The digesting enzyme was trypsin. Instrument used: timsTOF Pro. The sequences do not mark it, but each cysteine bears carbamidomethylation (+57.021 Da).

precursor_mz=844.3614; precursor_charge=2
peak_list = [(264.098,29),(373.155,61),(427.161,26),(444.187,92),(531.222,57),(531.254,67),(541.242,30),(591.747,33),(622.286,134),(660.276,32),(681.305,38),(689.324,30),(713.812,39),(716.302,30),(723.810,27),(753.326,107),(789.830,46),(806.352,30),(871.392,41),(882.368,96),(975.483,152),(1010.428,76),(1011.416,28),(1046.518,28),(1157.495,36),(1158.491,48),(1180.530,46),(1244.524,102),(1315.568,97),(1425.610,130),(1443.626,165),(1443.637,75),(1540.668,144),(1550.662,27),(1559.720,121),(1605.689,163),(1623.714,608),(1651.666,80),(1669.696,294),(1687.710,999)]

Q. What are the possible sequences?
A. M(ox)PQASFQEMGGM(ox)VDK
Assignment confidence: 98%
Not ruled out: none in contention

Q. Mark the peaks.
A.
mz,ion
622.29,y6
753.33,y7
882.37,y8
1010.43,y9
1157.50,y10
1244.52,y11
1315.57,y12
1443.63,y13
1540.67,y14
373.16,b3
444.19,b4
531.22,b5
806.35,b7
689.32,y7-CH4SO
1180.53,y11-CH4SO
1425.61,y13-H2O
713.81,y13-NH3++
427.16,b4-NH3
660.28,b6-H2O
871.39,b8-CH4SO
1687.71,prec
531.25,int(PQASF)
1158.49,y10 isotope

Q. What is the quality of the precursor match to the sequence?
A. From the calculated m/z, 844.3599, an error of +1.8 ppm follows.

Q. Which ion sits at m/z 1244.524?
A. At m/z 1244.524: y11, corresponding to the last 11 residues (SFQEMGGMVDK), charge 1+.

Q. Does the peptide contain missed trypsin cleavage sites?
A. Missed cleavages: none.

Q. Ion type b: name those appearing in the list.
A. b3, b4, b5 and b7.